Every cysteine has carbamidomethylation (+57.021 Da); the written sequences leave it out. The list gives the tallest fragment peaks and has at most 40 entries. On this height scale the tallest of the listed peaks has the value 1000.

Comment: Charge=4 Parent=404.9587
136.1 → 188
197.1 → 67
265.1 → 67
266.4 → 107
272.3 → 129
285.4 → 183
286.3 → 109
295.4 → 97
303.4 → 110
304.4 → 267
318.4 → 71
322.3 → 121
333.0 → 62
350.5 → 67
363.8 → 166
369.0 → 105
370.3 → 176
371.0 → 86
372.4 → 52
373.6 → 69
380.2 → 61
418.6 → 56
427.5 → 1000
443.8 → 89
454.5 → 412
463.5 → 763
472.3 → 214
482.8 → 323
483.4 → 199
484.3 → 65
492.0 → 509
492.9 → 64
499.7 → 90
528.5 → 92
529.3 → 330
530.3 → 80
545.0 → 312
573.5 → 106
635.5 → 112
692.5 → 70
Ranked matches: none found
Precursor neutral mass: 1615.806 Da

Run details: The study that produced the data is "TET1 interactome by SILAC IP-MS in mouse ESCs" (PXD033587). The specimen is from Mus musculus. Experimental condition: material: embryonic stem cells; silac mix: empty vector IP (light) vs Tet1 FLAG IP (heavy). enzyme=trypsin. Fragmentation: CID; instrument: LTQ Orbitrap Velos. Low-resolution MS/MS; allow 0.5 m/z on fragment masses.